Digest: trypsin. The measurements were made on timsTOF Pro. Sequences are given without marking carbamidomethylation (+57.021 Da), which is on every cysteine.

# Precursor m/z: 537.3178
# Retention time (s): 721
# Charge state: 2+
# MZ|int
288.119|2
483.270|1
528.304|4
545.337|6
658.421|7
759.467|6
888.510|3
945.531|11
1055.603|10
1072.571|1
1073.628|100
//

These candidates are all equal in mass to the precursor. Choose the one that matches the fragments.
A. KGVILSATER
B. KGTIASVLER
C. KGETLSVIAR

Option: C; peptide: KGETLSVIAR.

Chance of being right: 0.99
Explained peaks:
545.337 → y5
658.421 → y6
759.467 → y7
888.510 → y8
945.531 → y9
1073.628 → precursor
288.119 → GET internal